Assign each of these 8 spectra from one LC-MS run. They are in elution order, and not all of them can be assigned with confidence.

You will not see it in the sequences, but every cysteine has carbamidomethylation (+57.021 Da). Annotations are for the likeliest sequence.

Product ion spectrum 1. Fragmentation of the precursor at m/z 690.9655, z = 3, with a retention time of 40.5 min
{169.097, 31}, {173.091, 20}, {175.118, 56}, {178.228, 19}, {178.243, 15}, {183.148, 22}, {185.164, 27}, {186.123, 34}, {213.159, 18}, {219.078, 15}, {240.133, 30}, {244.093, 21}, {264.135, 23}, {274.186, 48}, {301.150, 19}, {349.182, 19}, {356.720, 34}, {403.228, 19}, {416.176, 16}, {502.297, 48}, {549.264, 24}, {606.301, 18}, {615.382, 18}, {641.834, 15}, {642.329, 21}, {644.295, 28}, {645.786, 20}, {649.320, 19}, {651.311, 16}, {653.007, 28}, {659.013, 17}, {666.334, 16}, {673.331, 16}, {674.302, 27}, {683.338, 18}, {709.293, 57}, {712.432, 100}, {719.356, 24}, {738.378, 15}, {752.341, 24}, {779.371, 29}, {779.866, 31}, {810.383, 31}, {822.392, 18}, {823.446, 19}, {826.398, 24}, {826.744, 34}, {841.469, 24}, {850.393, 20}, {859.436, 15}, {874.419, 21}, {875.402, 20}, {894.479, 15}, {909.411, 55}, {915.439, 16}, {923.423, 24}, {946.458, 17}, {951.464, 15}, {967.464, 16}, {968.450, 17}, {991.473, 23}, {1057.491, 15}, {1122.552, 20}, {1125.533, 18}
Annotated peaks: y1 +R at 175.118, y3 +SS at 349.182, y5 +AE at 549.264, y6 +C at 709.293, y8 +SL at 909.411, b2 +TA at 173.091, b3 +Q at 301.150, b4 +D at 416.176, b7 +PGI at 683.338, y12-H3PO4(2+) at 645.786, y15-H3PO4(2+) at 779.371, y15-H3PO4(2+)+i at 779.866
Peptide call: TAQDPGIS(+79.97)PSQSLCAESSR
Certainty: fairly confident
Next best: TAQDPGISPS(+79.97)QSLCAESSR (doubtful)
The doubt is over which residue is modified.
Intensity explained: 23%; Cleavages seen: 9 of 18; Protein: Cerebral cavernous malformations protein 2 homolog (Ccm2, Q8K2Y9); Precursor neutral mass: 2069.875 Da

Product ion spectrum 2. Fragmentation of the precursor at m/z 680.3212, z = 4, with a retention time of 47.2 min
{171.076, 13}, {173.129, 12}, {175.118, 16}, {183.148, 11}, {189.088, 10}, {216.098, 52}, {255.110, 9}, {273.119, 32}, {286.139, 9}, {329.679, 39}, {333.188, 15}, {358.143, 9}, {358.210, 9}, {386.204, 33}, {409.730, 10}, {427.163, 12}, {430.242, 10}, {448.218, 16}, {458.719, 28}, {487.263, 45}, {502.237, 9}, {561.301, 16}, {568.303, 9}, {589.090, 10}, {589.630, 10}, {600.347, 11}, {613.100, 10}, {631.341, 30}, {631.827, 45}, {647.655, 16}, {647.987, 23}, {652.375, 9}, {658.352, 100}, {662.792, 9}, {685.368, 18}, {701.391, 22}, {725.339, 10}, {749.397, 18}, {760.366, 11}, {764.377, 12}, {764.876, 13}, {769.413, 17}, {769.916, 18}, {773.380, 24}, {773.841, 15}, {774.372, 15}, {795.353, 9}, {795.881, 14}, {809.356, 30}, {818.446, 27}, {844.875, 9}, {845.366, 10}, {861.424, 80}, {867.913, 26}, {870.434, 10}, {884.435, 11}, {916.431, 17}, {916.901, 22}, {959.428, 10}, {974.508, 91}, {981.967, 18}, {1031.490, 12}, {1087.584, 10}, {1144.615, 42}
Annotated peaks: y1 +R at 175.118, y3 +SA at 333.188, y4 +D at 448.218, y5 +L at 561.301, y6 +P at 658.352, y6(2+) at 329.679, y7 +D at 773.380, b15(2+) at 773.841, b16(2+) +A at 809.356, b17(2+) +A at 844.875, b19(2+) +SG at 916.901, y4-NH3(2+) at 216.098, b16-H3PO4(2+) at 760.366, b17-H3PO4(2+) at 795.881, b19-H3PO4(2+) at 867.913, b21-H3PO4(2+) at 981.967, int GLD at 286.139
Peptide call: TAAPSPDRRDSAS(+79.97)PGAASGLDPLDSAR
Certainty: tentative
Next best: TAAPS(+79.97)PDRRDSASPGAASGLDPLDSAR (doubtful); TAAPSPDRRDS(+79.97)ASPGAASGLDPLDSAR (doubtful); T(+79.97)AAPSPDRRDSASPGAASGLDPLDSAR (doubtful)
The doubt is over which residue is modified.
Protein: Potassium/sodium hyperpolarization-activated cyclic nucleotide-gated channel 2 (Hcn2, O88703); Precursor neutral mass: 2717.256 Da
Probably mixed in: NTGIICTIGPASR, charge 2, m/z 680.36; its peaks: b3 at 273.119, b4 at 386.204, y4 at 430.242, y5 at 487.263, y6 at 600.347, y7 at 701.391, y8 at 861.424, y9 at 974.508, y11 at 1144.615

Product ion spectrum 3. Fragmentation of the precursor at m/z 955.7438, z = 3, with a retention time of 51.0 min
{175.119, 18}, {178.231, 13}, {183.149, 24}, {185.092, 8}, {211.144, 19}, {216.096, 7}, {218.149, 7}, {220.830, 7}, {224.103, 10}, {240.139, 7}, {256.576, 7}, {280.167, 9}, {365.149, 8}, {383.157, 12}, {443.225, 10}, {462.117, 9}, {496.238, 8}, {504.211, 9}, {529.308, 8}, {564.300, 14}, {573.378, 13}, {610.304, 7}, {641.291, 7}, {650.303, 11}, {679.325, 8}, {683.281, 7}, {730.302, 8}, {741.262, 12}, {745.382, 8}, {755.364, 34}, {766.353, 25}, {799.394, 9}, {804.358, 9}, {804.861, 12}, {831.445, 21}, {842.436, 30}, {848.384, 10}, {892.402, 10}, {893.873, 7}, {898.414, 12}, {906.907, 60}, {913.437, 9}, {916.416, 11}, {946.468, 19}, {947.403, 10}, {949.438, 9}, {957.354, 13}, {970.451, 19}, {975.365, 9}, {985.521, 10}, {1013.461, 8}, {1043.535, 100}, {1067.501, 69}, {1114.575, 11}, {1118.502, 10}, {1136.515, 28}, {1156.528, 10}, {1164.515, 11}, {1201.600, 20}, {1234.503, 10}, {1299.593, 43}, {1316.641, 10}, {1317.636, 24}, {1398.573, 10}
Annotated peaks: y1 +R at 175.119, y5 at 573.378, y7 +EE at 831.445, y8 +D at 946.468, y9 +P at 1043.535, y10 +A at 1114.575, y11 +S at 1201.600, y12 +D at 1316.641, b6 at 741.262, b8 +SF at 975.365, y12-NH3 at 1299.593, y12-NH3(2+) at 650.303, y21-H2O(2+) at 1118.502, b7-H3PO4 at 730.302, b8-H2O at 957.354
Peptide call: RSSS(+79.97)NESFSSNQSADSAPDEETLALR
Certainty: doubtful
Next best: RSS(+79.97)SNESFSSNQSADSAPDEETLALR (doubtful); RS(+79.97)SSNESFSSNQSADSAPDEETLALR (doubtful)
The doubt is over which residue is modified.
Precursor neutral mass: 2864.210 Da

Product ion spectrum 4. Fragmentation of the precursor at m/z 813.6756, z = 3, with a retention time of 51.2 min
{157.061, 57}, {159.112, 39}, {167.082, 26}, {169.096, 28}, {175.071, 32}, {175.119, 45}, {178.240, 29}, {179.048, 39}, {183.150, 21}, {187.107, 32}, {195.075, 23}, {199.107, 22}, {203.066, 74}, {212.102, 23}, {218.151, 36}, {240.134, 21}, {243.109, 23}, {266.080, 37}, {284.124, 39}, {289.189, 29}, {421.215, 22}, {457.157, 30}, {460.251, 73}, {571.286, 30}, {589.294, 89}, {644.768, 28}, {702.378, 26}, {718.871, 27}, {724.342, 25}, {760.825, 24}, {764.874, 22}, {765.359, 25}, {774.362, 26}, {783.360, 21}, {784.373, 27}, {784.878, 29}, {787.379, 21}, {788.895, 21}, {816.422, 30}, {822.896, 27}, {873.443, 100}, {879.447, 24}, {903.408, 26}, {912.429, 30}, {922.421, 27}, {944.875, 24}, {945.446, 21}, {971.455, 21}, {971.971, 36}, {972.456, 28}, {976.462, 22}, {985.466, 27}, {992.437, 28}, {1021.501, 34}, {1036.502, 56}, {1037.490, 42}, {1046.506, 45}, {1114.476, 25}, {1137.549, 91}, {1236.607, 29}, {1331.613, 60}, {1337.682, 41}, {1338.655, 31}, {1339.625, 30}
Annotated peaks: y2 +AK at 218.151, y3 +A at 289.189, y5 +GN at 460.251, y6 +E at 589.294, y7 +I at 702.378, y8 +N at 816.422, y9 +G at 873.443, y10 +Y at 1036.502, y11 +T at 1137.549, y12 +V at 1236.607, y13 +T at 1337.682, b2 +SD at 203.066, y6-H2O at 571.286, y16-H3PO4(2+) at 822.896, y17-H3PO4(2+) at 879.447, b3-H2O at 284.124, a2 at 175.071, int GNA at 243.109
Peptide call: SDVS(+79.97)DIS(+79.97)THTVTYGNIEGNAAK
Certainty: leaning
Next best: SDVS(+79.97)DIST(+79.97)HTVTYGNIEGNAAK (doubtful); S(+79.97)DVSDIS(+79.97)THTVTYGNIEGNAAK (doubtful)
The doubt is over which residue is modified.
Protein: Glutamate receptor ionotropic, NMDA 2B (Grin2b, Q01097); Precursor neutral mass: 2438.005 Da

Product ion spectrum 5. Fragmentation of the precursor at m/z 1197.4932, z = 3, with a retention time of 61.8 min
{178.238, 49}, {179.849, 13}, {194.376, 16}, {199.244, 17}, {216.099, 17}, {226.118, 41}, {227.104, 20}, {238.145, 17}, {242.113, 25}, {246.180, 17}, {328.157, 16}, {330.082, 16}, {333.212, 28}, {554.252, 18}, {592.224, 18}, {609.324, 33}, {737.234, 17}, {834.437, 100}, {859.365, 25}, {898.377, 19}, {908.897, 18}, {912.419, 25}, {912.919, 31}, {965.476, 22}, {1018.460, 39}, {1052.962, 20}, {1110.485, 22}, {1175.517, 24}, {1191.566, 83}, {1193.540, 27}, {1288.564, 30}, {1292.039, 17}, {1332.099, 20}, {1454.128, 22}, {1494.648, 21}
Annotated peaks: y2 +VK at 246.180, y3 +S at 333.212, y5 +FE at 609.324, y7 +PQ at 834.437, y8 +M at 965.476, y10 +PE at 1191.566, y16(2+) at 912.419, y18(2+) +PD at 1018.460, b3 +GPS at 242.113, y19-H3PO4(2+) at 1052.962, y20-H3PO4(2+) at 1110.485, y24-H3PO4(2+) at 1288.564, y25-H3PO4(2+) at 1332.099, y27-H3PO4(2+) at 1454.128, int SQ at 216.099, int PQ at 226.118, int PE at 227.104, y16(2+)+i at 912.919
Peptide call: GPSSQEDESGGLEDS(+79.97)PDRGACSTPEMPQFESVK
Certainty: fairly confident
Next best: none close
Intensity explained: 63%; Cleavages seen: 9 of 32; Protein: Band 4.1-like protein 1 (Epb41l1, Q9Z2H5); Precursor neutral mass: 3589.458 Da

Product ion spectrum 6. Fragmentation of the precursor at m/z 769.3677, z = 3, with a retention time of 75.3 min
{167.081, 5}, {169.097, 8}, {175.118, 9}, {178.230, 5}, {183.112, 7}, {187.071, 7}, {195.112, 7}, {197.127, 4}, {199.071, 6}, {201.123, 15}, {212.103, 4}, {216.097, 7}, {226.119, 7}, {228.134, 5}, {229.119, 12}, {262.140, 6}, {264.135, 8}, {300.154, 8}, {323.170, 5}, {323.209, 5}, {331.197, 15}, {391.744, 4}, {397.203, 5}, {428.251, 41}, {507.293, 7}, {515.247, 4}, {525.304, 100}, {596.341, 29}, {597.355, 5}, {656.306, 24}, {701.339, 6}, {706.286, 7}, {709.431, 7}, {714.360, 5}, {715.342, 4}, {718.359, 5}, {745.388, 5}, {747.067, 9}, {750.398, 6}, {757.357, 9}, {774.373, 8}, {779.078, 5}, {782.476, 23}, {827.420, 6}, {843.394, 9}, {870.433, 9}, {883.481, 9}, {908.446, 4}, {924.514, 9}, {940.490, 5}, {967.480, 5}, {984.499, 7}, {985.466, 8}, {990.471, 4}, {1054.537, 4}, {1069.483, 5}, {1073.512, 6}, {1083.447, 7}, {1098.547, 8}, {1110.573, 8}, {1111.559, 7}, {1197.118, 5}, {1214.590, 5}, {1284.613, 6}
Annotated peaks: y3 +PSK at 331.197, y4 +P at 428.251, y5 +P at 525.304, y6 +A at 596.341, y7 +L at 709.431, y9 +SQ at 924.514, y11 +GE at 1110.573, b10 at 1083.447, y5-H2O at 507.293, y20-H2O(2+) at 1073.512, b3-H3PO4 at 212.103, b7-H3PO4 at 656.306, b8-H3PO4 at 757.357, b9-H3PO4 at 870.433, b10-H3PO4 at 985.466, b11-H3PO4 at 1098.547, b13-H3PO4 at 1284.613, int AP at 169.097, int GE at 187.071, int PP at 195.112, int LD-CO at 201.123, int SQ at 216.097, int LD at 229.119, int LGE at 300.154
Peptide call: AAS(+79.97)PPSYTLDLGESQLAPPPSK
Certainty: tentative
Next best: AASPPS(+79.97)YTLDLGESQLAPPPSK (doubtful); AASPPSYT(+79.97)LDLGESQLAPPPSK (doubtful)
The doubt is over which residue is modified.
Protein: Striatin-interacting proteins 2 (Strip2, Q8C9H6); Precursor neutral mass: 2305.081 Da

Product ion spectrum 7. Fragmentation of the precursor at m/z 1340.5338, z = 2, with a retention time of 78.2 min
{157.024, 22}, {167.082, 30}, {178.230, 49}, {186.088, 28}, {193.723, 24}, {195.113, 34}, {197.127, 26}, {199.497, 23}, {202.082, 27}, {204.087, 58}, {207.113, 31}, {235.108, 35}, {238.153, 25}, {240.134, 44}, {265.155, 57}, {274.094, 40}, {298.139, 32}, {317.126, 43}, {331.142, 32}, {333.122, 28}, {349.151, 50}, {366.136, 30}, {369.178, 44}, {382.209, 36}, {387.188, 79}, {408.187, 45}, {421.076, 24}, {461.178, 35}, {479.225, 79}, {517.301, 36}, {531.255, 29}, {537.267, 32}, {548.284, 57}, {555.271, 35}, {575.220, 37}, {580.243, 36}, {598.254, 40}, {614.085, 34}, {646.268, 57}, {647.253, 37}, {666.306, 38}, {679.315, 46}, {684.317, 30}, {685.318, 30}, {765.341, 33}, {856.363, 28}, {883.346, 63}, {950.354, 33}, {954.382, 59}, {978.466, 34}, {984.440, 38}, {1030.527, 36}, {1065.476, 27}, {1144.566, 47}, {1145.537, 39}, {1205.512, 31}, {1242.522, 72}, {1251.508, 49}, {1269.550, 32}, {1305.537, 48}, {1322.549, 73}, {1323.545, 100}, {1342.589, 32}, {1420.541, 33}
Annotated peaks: y2 +FV at 265.155, y9 at 978.466, y11 +PS(+79.97) at 1242.522, b3 +EKE at 387.188, b5 +PA at 555.271, b6 +E at 684.317, b9 +GNE at 984.440, y5-NH3 at 580.243, y11-H3PO4 at 1144.566, b2-H2O at 240.134, b3-H2O at 369.178, b5-H2O at 537.267, b6-H2O at 666.306, b13-H2O at 1420.541, int EPA at 298.139, int NAM at 317.126, int NSF-H2O at 331.142, int MNS at 333.122, int NSF at 349.151, int PVNA at 382.209, int PS(+79.97)PV at 461.178, int PS(+79.97)PVN at 575.220
Peptide call: EKEPAEGNESS(+79.97)EAPS(+79.97)PVNAMNSFV
Certainty: doubtful
Next best: EKEPAEGNES(+79.97)SEAPS(+79.97)PVNAMNSFV (doubtful); EKEPAEGNES(+79.97)S(+79.97)EAPSPVNAMNSFV (doubtful)
The doubt is over which residue is modified.
Protein: Neuronal cell adhesion molecule (Nrcam, Q810U4); Precursor neutral mass: 2679.053 Da

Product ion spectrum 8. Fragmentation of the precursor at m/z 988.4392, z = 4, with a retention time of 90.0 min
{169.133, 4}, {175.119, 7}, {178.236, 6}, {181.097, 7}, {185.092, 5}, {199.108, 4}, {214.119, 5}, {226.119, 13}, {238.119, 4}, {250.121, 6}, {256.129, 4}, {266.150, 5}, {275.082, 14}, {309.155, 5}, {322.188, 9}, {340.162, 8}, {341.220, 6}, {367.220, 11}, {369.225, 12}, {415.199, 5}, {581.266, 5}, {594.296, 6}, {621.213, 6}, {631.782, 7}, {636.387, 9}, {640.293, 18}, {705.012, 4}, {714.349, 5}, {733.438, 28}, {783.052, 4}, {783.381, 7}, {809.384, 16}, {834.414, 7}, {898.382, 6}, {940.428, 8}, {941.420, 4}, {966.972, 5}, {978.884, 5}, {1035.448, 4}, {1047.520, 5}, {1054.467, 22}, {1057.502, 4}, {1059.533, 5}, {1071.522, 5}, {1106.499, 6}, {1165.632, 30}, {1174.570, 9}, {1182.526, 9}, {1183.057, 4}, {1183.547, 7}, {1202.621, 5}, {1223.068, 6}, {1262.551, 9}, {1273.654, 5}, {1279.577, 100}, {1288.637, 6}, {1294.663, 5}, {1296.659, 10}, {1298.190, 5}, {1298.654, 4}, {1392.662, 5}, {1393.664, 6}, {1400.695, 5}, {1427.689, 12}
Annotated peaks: y1 +R at 175.119, y2 +F at 322.188, y3(2+) +E at 226.119, y6 +TQE at 809.384, y7 +M at 940.428, y8 +N at 1054.467, y9 +Q at 1182.526, y10 +P at 1279.577, y10(2+) at 640.293, y11 +L at 1392.662, b2 +NC at 275.082, b18(2+) at 978.884, y10-NH3 at 1262.551, y10-NH3(2+) at 631.782, int VN at 214.119, int PQN at 340.162, int NLI at 341.220, int PS(+79.97)PMQ at 621.213, y11+i at 1393.664
Peptide call: NCPS(+79.97)PMQTGAATDDSKTNLIVNYLPQNMTQEEFR
Certainty: tentative
Next best: NCPSPMQTGAATDDS(+79.97)KTNLIVNYLPQNMTQEEFR (doubtful); NCPSPMQT(+79.97)GAATDDSKTNLIVNYLPQNMTQEEFR (doubtful); NCPSPMQTGAAT(+79.97)DDSKTNLIVNYLPQNMTQEEFR (doubtful)
The doubt is over which residue is modified.
Protein: ELAV-like protein 4 (Elavl4, Q61701); Precursor neutral mass: 3949.728 Da

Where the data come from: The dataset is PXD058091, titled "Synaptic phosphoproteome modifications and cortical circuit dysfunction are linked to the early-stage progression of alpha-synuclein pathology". The sample analysed here came from Mus musculus. Experimental condition: strain: C57; material: sensorimotor cortex homogenate; treatment: monomeric alpha-synuclein (control); time: 3 months post-injection; extract: phosphopeptide enrichment (PolyMAC). The digest was prepared with trypsin. Instrument = Orbitrap Fusion Lumos; fragmentation = HCD.